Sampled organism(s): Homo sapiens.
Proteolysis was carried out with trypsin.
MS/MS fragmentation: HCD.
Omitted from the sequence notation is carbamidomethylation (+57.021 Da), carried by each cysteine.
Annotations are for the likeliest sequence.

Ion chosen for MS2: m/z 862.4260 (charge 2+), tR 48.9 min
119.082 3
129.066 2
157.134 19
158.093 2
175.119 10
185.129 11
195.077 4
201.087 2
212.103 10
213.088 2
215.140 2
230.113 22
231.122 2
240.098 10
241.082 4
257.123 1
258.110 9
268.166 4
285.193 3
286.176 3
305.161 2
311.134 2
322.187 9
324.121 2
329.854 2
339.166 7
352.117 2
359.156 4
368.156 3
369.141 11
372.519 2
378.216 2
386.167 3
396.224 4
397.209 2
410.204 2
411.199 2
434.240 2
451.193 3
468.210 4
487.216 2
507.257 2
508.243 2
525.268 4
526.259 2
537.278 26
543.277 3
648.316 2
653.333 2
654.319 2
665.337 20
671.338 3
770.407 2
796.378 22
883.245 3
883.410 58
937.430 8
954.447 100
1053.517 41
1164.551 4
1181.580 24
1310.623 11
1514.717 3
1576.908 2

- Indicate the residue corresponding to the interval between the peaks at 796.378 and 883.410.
  With a residue mass of 87.032, serine (S) matches the gap of 87.032.

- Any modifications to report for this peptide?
  Yes, the peptide bears deamidation on Q5.

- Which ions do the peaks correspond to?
  175.12	y1 +R
322.19	y2 +F
537.28	y4 +SQ
665.34	y5 +Q
796.38	y6 +M
883.41	y7 +S
954.45	y8 +A
1053.52	y9 +V
1181.58	y10 +Q
1310.62	y11 +Q[Deamidated]
185.13	b2 +AL
286.18	b3 +T
543.28	b5 +QQ[Deamidated]
671.34	b6 +Q
770.41	b7 +V
158.09	y1-NH3
305.16	y2-NH3
648.32	y5-NH3
937.43	y8-NH3
1164.55	y10-NH3
268.17	b3-H2O
396.22	b4-H2O
397.21	b4-NH3
525.27	b5-H2O
653.33	b6-H2O
157.13	a2
212.10	internal TQ-H2O
215.14	internal LT
230.11	internal TQ
258.11	internal QQ[Deamidated]
359.16	internal TQQ[Deamidated]
386.17	internal QQ[Deamidated]Q
487.22	internal TQQ[Deamidated]Q

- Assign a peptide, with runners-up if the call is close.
  ALTQQ[Deamidated]QVASMQSQFR
ID confidence: 0.99

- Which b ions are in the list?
  b2, b3, b5, b6 and b7.

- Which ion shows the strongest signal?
  For m/z 954.447, the assignment is y8: the last 8 residues (ASMQSQFR), charge 1+.